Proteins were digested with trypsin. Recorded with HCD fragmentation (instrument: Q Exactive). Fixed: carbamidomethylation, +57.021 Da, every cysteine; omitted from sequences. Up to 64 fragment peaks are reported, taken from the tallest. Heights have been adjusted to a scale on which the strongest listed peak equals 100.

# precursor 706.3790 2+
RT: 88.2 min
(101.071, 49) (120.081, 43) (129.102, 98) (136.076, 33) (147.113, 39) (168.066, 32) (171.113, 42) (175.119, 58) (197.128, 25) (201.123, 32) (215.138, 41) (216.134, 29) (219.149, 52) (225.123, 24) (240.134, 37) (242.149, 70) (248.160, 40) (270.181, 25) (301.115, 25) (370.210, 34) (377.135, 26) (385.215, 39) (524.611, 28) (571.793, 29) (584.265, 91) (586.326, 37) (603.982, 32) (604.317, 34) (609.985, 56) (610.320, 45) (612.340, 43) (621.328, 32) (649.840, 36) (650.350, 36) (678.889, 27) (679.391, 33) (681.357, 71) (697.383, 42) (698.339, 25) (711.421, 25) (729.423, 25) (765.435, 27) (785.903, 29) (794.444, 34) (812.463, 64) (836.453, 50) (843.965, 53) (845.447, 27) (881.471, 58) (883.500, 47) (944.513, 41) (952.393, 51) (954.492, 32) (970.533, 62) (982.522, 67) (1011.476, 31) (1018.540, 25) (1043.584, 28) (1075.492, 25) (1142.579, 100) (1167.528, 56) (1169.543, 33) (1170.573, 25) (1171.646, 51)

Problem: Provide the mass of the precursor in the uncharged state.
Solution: 1410.743 Da, i.e. (m/z − 1.00728) × 2.

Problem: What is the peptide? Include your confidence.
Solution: LGVGDSATVNLHTK
Confidence: confident

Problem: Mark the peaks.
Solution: 147.113 -> y1 +K | 248.160 -> y2 +T | 385.215 -> y3 +H | 612.340 -> y5 +NL | 812.463 -> y7 +TV | 883.500 -> y8 +A | 970.533 -> y9 +S | 1142.579 -> y11 +GD | 571.793 -> y11²⁺ | 621.328 -> y12²⁺ +V | 649.840 -> y13²⁺ +G | 171.113 -> b2 +LG | 270.181 -> b3 +V | 129.102 -> y1-H2O | 794.444 -> y7-H2O
Another precursor seems to contribute: IQQVVNELRGEK (2+, m/z 706.90): 242.149 -> b2 | 370.210 -> b3 | 845.447 -> y7 | 944.513 -> y8 | 1043.584 -> y9 | 1171.646 -> y10